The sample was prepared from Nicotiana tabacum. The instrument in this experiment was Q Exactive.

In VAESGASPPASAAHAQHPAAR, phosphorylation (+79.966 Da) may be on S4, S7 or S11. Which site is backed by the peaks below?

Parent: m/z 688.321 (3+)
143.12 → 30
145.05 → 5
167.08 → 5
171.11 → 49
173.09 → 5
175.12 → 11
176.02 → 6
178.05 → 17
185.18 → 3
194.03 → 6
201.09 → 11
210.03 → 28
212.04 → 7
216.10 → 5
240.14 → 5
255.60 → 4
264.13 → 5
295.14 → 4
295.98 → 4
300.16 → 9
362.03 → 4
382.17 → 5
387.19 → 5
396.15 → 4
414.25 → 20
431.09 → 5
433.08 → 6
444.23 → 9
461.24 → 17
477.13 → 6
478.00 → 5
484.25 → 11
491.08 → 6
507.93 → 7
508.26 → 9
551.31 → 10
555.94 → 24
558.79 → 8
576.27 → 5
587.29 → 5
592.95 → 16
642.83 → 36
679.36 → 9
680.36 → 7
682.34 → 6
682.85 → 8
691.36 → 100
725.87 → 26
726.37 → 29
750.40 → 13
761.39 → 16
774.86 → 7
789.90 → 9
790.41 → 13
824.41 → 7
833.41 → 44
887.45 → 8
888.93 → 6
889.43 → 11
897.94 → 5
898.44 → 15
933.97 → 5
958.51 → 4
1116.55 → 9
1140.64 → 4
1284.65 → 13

The ions b4 at 387.19 and y15²⁺ at 774.86 fit S7 and not S4. Judged by y13²⁺ at 642.83, y14²⁺ at 691.36 and y13 at 1284.65, the fit is to S7 and not to S11. Assigned site S7: VAESGAS(ph)PPASAAHAQHPAAR.

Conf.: 99%
Peak identities: 175.12 [y1], 414.25 [y4], 551.31 [y5], 679.36 [y6], 750.40 [y7], 887.45 [y8], 444.23 [y8²⁺], 958.51 [y9], 558.79 [y11²⁺], 1284.65 [y13], 642.83 [y13²⁺], 691.36 [y14²⁺], 774.86 [y15²⁺], 171.11 [b2], 300.16 [b3], 387.19 [b4], 682.34 [y14-H2O²⁺], 682.85 [y14-NH3²⁺], 725.87 [y15-H3PO4²⁺], 761.39 [y16-H3PO4²⁺], 789.90 [y17-H3PO4²⁺], 833.41 [y18-H3PO4²⁺], 897.94 [y19-H3PO4²⁺], 143.12 [a2], 173.09 [int AE-CO], 201.09 [int AE], 216.10 [int SGA], 240.14 [int PAA], 680.36 [y6 isotope], 726.37 [y15-H3PO4²⁺ isotope], 790.41 [y17-H3PO4²⁺ isotope]